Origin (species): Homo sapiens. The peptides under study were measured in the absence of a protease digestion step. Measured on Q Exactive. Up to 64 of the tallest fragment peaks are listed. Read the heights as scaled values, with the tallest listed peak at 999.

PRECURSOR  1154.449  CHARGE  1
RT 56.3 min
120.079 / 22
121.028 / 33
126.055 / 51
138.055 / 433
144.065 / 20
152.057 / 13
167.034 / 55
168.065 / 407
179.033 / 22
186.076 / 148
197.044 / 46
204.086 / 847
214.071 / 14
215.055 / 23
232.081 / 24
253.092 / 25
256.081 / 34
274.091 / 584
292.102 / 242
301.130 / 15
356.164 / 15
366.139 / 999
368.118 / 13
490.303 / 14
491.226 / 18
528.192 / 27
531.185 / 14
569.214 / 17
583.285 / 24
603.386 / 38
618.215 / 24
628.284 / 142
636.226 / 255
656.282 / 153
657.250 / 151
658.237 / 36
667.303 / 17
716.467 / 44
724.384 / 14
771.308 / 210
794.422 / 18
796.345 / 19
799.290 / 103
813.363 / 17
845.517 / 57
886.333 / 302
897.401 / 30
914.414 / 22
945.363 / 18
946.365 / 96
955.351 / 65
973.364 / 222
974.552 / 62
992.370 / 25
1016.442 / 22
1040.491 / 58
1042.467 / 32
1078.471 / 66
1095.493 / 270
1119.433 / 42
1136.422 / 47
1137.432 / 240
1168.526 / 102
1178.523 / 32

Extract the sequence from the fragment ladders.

The precursor at m/z 1154.449, charge 1+, has a neutral mass of 1153.442 Da.

y series read C-terminus first; origin at water plus a proton (19.018):
y(n) 636.226: +617.208 = a gap, not read here
y(n) 799.290: +163.064 = Y
y(n) 946.365: +147.075 = F
MH+ minus the last y ion: 208.08 = a gap that fits A + H (order open)

For the b series, read from the N-terminus and start from a proton (1.007):
b(n) 356.164: +355.157 = a gap, not read here
b(n) 656.282: +300.118 = a gap that fits H + Y, or N + W (order open)
b(n) 771.308: +115.026 = D
b(n) 886.333: +115.025 = D
b(n) 973.364: +87.031 = S
Interval from the last b ion to the full peptide (MH+ less H2O): 163.07 = Y

Between the cleavages of b 656.282 and y 636.226, by the precursor mass: 137.05 = H

Together the steps give [208.08 Da]FYHDDSY, with each open stretch written as its mass.

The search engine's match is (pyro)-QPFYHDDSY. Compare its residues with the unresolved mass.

- (pyro)-QP: calculated 208.085, observed 208.08
Peptide mass: 1153.435 Da (calculated).

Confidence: 0.99
Fragment annotation:
mz,ion
886.33,b7
636.23,y5
1137.43,prec-NH3
973.36,b8
771.31,b6
656.28,b5
628.28,a5
799.29,y6
946.37,y7
955.35,b8-H2O
1136.42,prec-H2O
618.22,y5-H2O
120.08,imm. F
356.16,b3
531.19,internal YHDD
368.12,internal HDD